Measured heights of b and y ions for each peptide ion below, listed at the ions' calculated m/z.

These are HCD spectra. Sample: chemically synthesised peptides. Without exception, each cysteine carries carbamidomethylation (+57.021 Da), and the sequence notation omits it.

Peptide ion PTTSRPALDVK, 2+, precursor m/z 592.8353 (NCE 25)
147.113 181 y1
199.108 22 b2
246.181 802 y2
361.208 25 y3
470.248 139 b9²⁺
493.785 19 y9²⁺
519.783 73 b10²⁺
543.289 30 b5
642.382 44 y6
824.462 38 b8
939.489 999 b9
986.563 51 y9
1038.558 183 b10
1087.611 30 y10

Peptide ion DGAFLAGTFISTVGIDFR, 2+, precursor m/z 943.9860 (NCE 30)
173.056 158 b2
175.119 147 y1
244.093 793 b3
322.187 944 y2
391.161 352 b4
437.214 180 y3
504.245 158 b5
550.298 32 y4
575.282 93 b6
607.320 302 y5
706.388 156 y6
733.352 24 b8
807.436 156 y7
894.468 662 y8
1007.552 458 y9
1154.620 439 y10
1255.668 241 y11
1312.690 999 y12
1383.727 809 y13
1496.811 193 y14

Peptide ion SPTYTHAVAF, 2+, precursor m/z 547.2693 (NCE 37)
166.086 999 y1
185.092 303 b2
237.123 330 y2
286.140 48 b3
323.171 13 y6²⁺
344.158 412 b6²⁺
379.677 189 b7²⁺
429.211 15 b8²⁺
449.203 23 b4
544.288 89 y5
550.251 50 b5
645.336 85 y6
687.310 147 b6
758.347 249 b7
808.399 17 y7
857.415 68 b8
909.446 36 y8
928.452 20 b9

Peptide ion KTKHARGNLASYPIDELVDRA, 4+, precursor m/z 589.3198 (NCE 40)
230.150 96 b2
246.156 575 y2
358.245 43 b3
361.183 403 y3
388.891 49 b11³⁺
447.257 94 b8²⁺
460.251 999 y4
503.799 140 b9²⁺
514.275 68 y9²⁺
539.317 372 b10²⁺
573.336 575 y5
582.833 885 b11²⁺
632.343 52 b17³⁺
664.365 845 b12²⁺
665.365 236 b18³⁺
702.378 453 y6
712.891 75 b13²⁺
817.405 964 y7
826.947 63 b15²⁺
891.468 48 b16²⁺
930.484 156 y17²⁺
930.489 156 y8
1027.542 66 y9
1164.660 64 b11

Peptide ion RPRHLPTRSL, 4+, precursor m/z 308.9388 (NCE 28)
110.071 413 Imm-H
132.102 24 y1
183.112 113 b4³⁺
205.635 145 b3²⁺
219.134 18 y2
254.161 50 b2
274.164 999 b4²⁺
275.164 32 y7³⁺
287.171 176 y5²⁺
330.706 263 b5²⁺
338.874 92 b8³⁺
367.884 42 b9³⁺
375.235 155 y3
410.262 406 b3
476.283 573 y4
547.321 47 b4
573.336 573 y5

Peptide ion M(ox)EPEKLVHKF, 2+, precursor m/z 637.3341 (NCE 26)
277.085 220 b2
294.181 242 y2
431.240 118 y3
490.747 57 b8²⁺
499.295 275 y8²⁺
554.795 999 b9²⁺
643.393 33 y5
744.360 40 b6
771.488 37 y6
843.428 100 b7
980.487 213 b8
997.583 476 y8

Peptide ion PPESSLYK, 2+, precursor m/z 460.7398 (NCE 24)
147.113 270 y1
195.113 35 b2
310.176 122 y2
324.155 59 b3
411.187 31 b4
412.213 999 y7²⁺
498.219 35 b5
510.292 8 y4
597.324 59 y5
611.304 189 b6
726.367 102 y6
774.367 176 b7
823.420 774 y7

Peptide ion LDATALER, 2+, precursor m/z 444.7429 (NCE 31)
175.119 196 y1
229.118 519 b2
295.169 6 y5²⁺
300.155 69 b3
304.162 53 y2
401.203 9 b4
417.246 173 y3
472.240 19 b5
488.283 459 y4
589.330 425 y5
660.367 999 y6
775.394 790 y7

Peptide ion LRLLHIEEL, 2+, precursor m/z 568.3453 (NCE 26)
132.102 85 y1
261.145 66 y2
270.192 21 b2
317.213 166 b5²⁺
373.755 143 b6²⁺
383.277 9 b3
390.187 70 y3
438.277 679 b7²⁺
496.361 112 b4
502.798 999 b8²⁺
511.803 93 y8²⁺
633.419 393 b5
640.330 86 y5
746.504 294 b6
866.498 24 y7
875.546 170 b7
1004.589 26 b8
1022.599 14 y8

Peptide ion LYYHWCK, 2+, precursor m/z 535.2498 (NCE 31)
147.113 125 y1
277.155 331 b2
307.143 195 y2
315.644 166 y4²⁺
397.176 366 y5²⁺
440.218 10 b3
478.708 399 y6²⁺
493.223 619 y3
577.277 66 b4
630.282 509 y4
763.356 46 b5
793.345 999 y5
923.387 56 b6
956.408 428 y6

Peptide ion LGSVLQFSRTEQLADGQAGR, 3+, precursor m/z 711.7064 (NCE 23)
171.113 41 b2
232.140 20 y2
258.145 78 b3
303.178 21 y3
357.213 172 b4
394.206 14 y8²⁺
431.236 14 y4
458.236 54 y9²⁺
470.297 88 b5
488.258 134 y5
573.281 12 y11²⁺
598.356 59 b6
603.284 303 y6
609.828 79 b11²⁺
651.331 112 y12²⁺
673.857 275 b12²⁺
674.322 458 y7
694.847 213 y13²⁺
730.399 225 b13²⁺
745.424 16 b7
765.917 147 b14²⁺
768.382 460 y14²⁺
787.406 150 y8
823.431 110 b15²⁺
832.411 631 y15²⁺
888.953 999 y16²⁺
915.464 75 y9
938.487 56 y17²⁺
951.489 17 b18²⁺
982.003 101 y18²⁺
1010.514 93 y19²⁺
1218.648 38 b11
1346.706 37 b12

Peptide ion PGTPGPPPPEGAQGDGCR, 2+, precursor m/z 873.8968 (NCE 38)
155.081 601 b2
175.119 71 y1
256.129 225 b3
353.182 63 b4
392.171 609 y3
410.203 45 b5
507.256 39 b6
523.720 203 y10²⁺
564.219 90 y5
572.246 999 y11²⁺
620.772 734 y12²⁺
669.299 825 y13²⁺
692.278 55 y6
697.810 34 y14²⁺
746.336 107 y15²⁺
763.315 44 y7
796.860 8 y16²⁺
820.337 275 y8
949.379 75 y9
1046.432 417 y10
1143.485 904 y11
1240.537 864 y12
1337.590 225 y13
1394.612 146 y14
1491.665 90 y15

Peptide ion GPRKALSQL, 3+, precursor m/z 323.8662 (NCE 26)
132.102 377 y1
311.183 120 b3
312.203 509 b6²⁺
355.719 999 b7²⁺
419.748 399 b8²⁺
439.278 63 b4
510.315 262 b5
623.399 497 b6